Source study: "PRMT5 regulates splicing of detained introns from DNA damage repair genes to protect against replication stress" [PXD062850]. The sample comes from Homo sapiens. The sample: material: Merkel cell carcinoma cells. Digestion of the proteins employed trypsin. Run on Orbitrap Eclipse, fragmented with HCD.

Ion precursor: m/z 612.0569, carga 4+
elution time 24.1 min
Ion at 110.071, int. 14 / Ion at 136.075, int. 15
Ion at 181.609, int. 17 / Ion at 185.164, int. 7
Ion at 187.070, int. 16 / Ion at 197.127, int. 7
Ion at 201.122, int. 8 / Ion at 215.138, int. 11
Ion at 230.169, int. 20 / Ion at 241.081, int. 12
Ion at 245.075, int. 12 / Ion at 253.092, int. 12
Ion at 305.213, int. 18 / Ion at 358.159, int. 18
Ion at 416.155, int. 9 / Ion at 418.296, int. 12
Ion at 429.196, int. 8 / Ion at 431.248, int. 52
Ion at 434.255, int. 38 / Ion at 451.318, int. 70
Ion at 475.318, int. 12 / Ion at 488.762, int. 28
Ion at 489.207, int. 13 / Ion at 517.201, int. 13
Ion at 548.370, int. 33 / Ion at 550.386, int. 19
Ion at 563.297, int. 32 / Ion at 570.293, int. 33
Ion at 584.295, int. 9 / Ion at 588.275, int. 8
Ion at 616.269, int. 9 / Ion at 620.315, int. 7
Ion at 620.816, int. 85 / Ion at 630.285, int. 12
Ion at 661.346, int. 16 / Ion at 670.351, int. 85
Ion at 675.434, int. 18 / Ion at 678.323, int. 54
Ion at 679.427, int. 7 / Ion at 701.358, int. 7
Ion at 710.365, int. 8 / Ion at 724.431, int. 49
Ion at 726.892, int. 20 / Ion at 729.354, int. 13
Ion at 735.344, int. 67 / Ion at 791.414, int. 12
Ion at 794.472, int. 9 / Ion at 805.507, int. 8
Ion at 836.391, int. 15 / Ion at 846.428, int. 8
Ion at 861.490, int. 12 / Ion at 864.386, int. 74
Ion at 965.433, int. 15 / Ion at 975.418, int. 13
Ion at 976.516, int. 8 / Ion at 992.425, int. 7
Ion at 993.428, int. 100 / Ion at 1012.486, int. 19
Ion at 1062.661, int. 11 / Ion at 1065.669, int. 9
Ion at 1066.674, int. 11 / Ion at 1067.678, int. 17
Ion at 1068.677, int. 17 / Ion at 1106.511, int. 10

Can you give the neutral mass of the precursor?
2444.198 Da, which is the difference m/z − 1.00728 multiplied by 4.

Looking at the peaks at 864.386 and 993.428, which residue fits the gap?
The peaks are 129.042 apart, matching glutamate (E) with residue mass 129.043.

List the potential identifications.
  [TMTpro]-EEDGEEIVTYDHLC[Carbamidomethyl]K[TMTpro] (99%)

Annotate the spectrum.
451.318 = y1 +K[TMTpro], 724.431 = y3 +LC[Carbamidomethyl], 861.490 = y4 +H, 431.248 = y4++, 976.516 = y5 +D, 488.762 = y5++, 570.293 = y6++ +Y, 620.816 = y7++ +T, 670.351 = y8++ +V, 726.892 = y9++ +I, 791.414 = y10++ +E, 434.255 = b1 +[TMTpro]-E, 563.297 = b2 +E, 678.323 = b3 +D, 735.344 = b4 +G, 864.386 = b5 +E, 993.428 = b6 +E, 1106.511 = b7 +I, 661.346 = y8-H2O++, 975.418 = b6-H2O, 836.391 = a5, 965.433 = a6, 187.070 = int. GE, 201.122 = int. VT, 245.075 = int. ED, 253.092 = int. DH, 416.155 = int. YDH, 429.196 = int. GEEI, 517.201 = int. TYDH, 110.071 = H immonium, 136.075 = Y immonium, 305.213 = whole tag

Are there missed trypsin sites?
Zero missed sites.

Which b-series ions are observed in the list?
b1, b2, b3, b4, b5, b6 and b7.

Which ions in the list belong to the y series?
y1, y3, y4, y5, y6, y7, y8, y9 and y10.